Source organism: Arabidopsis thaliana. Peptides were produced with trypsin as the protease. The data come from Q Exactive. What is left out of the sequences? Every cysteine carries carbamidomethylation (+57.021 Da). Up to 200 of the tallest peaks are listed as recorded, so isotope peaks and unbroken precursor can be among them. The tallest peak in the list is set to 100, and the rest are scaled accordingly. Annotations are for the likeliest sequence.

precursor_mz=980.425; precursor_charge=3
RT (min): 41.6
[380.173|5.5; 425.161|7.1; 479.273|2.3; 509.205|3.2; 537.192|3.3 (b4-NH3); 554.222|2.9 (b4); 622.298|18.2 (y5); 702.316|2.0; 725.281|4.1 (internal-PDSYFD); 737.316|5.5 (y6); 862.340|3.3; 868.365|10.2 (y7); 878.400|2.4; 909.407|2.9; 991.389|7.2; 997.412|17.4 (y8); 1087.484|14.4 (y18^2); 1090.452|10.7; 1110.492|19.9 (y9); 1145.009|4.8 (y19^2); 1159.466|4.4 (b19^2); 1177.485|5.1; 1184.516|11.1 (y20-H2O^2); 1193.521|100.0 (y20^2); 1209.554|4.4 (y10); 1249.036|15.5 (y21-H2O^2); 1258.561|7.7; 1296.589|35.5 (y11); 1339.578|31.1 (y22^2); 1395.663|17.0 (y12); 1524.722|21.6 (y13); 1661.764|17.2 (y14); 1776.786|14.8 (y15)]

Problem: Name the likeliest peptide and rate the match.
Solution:
- FNYEPDSYFDHEVSVLEMDGQFDR	99%

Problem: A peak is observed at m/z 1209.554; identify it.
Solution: The peak at m/z 1209.554 is the ion y10, which here means the last 10 residues (VLEMDGQFDR), charge 1+.

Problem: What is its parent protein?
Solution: Phosphoribulokinase, chloroplastic (At1g32060, P25697), residues 302 to 325.

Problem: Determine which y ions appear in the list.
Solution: y5, y6, y7, y8, y9, y10, y11, y12, y13, y14, y15, y18, y19, y20 and y22.